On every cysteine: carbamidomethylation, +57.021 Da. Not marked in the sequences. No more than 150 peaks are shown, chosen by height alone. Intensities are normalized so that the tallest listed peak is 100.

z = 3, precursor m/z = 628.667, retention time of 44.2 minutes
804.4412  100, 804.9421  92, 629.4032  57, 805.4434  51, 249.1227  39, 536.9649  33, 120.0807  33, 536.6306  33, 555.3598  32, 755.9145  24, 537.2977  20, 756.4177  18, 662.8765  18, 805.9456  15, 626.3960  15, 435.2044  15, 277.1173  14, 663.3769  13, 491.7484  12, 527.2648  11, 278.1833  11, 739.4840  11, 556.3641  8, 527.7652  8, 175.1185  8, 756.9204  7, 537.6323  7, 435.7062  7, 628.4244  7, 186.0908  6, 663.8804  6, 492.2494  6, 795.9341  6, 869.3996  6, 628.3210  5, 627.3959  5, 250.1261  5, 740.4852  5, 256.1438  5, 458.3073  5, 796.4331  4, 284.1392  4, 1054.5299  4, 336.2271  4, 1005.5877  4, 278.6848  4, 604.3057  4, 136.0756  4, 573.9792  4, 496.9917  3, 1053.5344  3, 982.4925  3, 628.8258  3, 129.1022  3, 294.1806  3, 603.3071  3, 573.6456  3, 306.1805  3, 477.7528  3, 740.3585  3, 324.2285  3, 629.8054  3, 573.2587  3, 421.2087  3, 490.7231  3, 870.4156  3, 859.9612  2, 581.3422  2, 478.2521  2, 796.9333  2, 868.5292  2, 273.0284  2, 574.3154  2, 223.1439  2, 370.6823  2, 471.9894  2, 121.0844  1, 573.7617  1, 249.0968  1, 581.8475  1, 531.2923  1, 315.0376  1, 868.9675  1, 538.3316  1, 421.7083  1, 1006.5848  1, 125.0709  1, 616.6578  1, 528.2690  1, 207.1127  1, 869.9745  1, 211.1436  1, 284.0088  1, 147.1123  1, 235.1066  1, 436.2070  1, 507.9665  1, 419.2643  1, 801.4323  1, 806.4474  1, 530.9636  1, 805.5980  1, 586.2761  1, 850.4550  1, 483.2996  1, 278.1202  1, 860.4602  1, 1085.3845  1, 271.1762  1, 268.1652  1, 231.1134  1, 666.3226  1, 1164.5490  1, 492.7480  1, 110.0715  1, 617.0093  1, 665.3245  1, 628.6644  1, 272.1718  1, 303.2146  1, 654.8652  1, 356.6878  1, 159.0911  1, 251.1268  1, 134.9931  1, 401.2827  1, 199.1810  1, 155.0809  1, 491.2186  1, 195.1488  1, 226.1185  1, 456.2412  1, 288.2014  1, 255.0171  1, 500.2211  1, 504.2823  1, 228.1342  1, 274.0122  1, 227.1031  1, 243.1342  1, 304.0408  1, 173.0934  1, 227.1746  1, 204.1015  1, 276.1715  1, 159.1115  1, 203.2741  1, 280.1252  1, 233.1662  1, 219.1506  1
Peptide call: FEPWYRHEIAPGIIR
Posterior probability: 99%
Modifications: none
Monoisotopic mass: 1882.9842 Da
Share of listed intensity explained: 74%
Bonds covered: 14 of 14
Neutral mass: 1882.979 Da
Marked peaks:
* 175.12 = y1+
* 288.20 = y2+
* 401.28 = y3+
* 458.31 = y4+
* 555.36 = y5+
* 278.18 = y5++
* 626.40 = y6+
* 739.48 = y7+
* 868.53 = y8+
* 1005.59 = y9+
* 581.34 = y10++
* 662.88 = y11++
* 755.91 = y12++
* 504.28 = y12+++
* 804.44 = y13++
* 536.63 = y13+++
* 868.97 = y14++
* 277.12 = b2+
* 573.26 = b8++
* 665.32 = b10++
* 271.18 = y2-NH3+
* 538.33 = y5-NH3+
* 795.93 = y13-NH3++
* 859.96 = y14-H2O++
* 500.22 = b7-NH3++
* 249.12 = a2+
* 628.66 = parent+++
* 155.08 = int. PG
* 199.18 = int. II-CO
* 226.12 = int. APG
* 227.10 = int. EP
* 227.17 = int. II
* 243.13 = int. EI
* 256.14 = int. PW-CO
* 268.17 = int. PGI
* 284.14 = int. PW
* 586.28 = int. YRHE
* 740.36 = int. PWYRH
* 869.40 = int. PWYRHE
* 110.07 = imm H
* 120.08 = imm F
* 136.08 = imm Y
* 159.09 = imm W
* 121.08 = imm F isotope
* 250.13 = a2+ isotope
* 251.13 = a2+ 2nd isotope
* 278.12 = b2+ isotope
* 278.68 = y5++ isotope
* 536.96 = y13+++ isotope
* 537.30 = y13+++ 2nd isotope
* 537.63 = y13+++ 3rd isotope
* 556.36 = y5+ isotope
* 573.76 = b8++ isotope
* 581.85 = y10++ isotope
* 627.40 = y6+ isotope
* 663.38 = y11++ isotope
* 663.88 = y11++ 2nd isotope
* 740.49 = y7+ isotope
* 756.42 = y12++ isotope
* 756.92 = y12++ 2nd isotope
* 796.43 = y13-NH3++ isotope
* 796.93 = y13-NH3++ 2nd isotope
* 804.94 = y13++ isotope
* 805.44 = y13++ 2nd isotope
* 805.95 = y13++ 3rd isotope
* 860.46 = y14-H2O++ isotope
* 1006.58 = y9+ isotope

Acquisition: The material is from Homo sapiens. Protease: trypsin. These are HCD spectra.